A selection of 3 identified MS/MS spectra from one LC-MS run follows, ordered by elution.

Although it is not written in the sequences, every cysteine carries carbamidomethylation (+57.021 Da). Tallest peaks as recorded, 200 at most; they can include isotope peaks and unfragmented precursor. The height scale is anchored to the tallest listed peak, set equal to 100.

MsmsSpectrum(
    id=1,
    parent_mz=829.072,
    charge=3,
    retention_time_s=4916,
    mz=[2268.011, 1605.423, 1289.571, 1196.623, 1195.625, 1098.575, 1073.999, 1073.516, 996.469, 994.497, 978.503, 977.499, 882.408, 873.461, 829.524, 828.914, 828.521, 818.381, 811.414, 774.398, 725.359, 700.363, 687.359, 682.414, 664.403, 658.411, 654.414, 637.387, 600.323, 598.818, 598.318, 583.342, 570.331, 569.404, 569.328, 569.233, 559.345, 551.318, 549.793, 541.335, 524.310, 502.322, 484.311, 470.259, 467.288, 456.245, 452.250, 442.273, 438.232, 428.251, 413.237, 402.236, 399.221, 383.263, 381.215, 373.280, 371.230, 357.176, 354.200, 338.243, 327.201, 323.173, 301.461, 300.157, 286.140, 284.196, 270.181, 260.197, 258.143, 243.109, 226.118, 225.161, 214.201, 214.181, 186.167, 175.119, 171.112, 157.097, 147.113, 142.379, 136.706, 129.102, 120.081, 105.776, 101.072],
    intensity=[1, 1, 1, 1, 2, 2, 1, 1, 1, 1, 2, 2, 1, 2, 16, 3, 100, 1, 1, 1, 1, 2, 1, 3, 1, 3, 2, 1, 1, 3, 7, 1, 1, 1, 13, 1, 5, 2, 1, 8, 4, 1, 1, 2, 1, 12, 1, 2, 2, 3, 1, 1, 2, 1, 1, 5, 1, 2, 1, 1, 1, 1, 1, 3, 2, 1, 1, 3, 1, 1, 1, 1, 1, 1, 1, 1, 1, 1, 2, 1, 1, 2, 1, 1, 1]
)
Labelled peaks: y1+ (147.113), y5+ (600.323), y6+ (687.359), y7+ (774.398), y8+ (873.461), y10+ (1098.575), y10++ (549.793), y11+ (1195.625), y11++ (598.318), b12+ (1289.571), y1-H2O+ (129.102), y2-H2O+ (258.143), imm. Q (101.072), imm. F (120.081), y11++ 13C (598.818), y11+ 13C (1196.623)
Possible peptides:
1. APSSEKPQGMFEPPQVSSPVQEK at M+1 (0.90)
Chemical formula: C108H170N28O37S; Monoisotopic mass: 2483.2002 Da; Explained intensity: 11%; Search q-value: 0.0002; Stretches of unproven order: A1-E12, P14-Q15, P19-E22

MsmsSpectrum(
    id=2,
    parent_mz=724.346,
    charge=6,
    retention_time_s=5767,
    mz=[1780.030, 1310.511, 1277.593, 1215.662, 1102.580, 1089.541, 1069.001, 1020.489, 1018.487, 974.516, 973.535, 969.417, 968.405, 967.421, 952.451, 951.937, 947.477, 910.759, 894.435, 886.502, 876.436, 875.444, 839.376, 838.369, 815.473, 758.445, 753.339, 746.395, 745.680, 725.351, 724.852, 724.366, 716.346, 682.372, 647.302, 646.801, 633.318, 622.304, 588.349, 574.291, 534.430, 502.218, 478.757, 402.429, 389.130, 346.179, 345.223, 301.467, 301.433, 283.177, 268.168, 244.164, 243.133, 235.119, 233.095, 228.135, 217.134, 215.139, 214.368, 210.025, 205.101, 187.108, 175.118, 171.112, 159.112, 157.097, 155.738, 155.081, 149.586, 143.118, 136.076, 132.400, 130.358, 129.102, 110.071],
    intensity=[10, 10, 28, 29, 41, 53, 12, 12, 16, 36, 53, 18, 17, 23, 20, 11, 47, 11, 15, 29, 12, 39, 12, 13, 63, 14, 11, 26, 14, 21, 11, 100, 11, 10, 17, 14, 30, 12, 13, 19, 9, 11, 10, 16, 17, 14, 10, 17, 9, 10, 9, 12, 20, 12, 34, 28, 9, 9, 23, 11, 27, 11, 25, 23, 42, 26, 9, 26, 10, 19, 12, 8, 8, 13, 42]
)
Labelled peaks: y1+ (175.118), y3+ (345.223), y5+ (574.291), y9+ (1018.487), y11++ (646.801), y16++ (894.435), y17++ (951.937), y18++ (1020.489), y19++ (1069.001), b2+ (187.108), b24++ (1277.593), a2+ (159.112), imm. H (110.071), imm. Y (136.076), y11++ 13C (647.302)
Possible peptides:
1. SVPGITSTPHSLDHPSPFYSPPHN[Deamidated]GLLPDHHESLDNDVAR (0.85)
Chemical formula: C191H282N54O63; Monoisotopic mass: 4340.0523 Da; Explained intensity: 19%; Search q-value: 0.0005; Stretches of unproven order: S1-V2, P3-P21, G25-D29, E32-D35, N36-D37, V38-A39

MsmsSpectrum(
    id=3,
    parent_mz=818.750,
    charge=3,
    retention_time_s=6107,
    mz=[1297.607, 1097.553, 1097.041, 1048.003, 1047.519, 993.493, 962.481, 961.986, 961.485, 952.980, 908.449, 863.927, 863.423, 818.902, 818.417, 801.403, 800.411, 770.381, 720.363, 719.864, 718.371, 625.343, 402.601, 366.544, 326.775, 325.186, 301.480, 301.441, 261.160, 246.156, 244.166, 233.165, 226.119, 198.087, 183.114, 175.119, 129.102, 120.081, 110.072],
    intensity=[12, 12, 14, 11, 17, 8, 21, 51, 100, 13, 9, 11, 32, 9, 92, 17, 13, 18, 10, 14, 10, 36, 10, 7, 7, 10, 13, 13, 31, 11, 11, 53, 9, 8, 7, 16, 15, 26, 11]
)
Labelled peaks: y1+ (175.119), y2+ (246.156), y5+ (625.343), y8+ (908.449), y12++ (719.864), y13++ (770.381), y14++ (863.423), y16++ (961.485), y18++ (1047.519), y19++ (1097.041), b2+ (261.160), y16-NH3++ (952.980), a2+ (233.165), parent+++ (818.417), imm. H (110.072), imm. F (120.081), y12++ 13C (720.363), y14++ 13C (863.927), y16++ 13C (961.986), y16++ 13C2 (962.481)
Possible peptides:
1. LFVGDPVWTPYNRPADHLEAR at M+1 (0.99)
Chemical formula: C113H165N31O31; Monoisotopic mass: 2452.2288 Da; Explained intensity: 74%; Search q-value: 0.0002; Stretches of unproven order: L1-F2, G4-D5, P6-V7, P10-R13, P14-D16, H17-E19

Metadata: Organism of origin: Sus scrofa domesticus. Protease for the digest: trypsin. MS instrument: Q Exactive HF | fragmentation: HCD.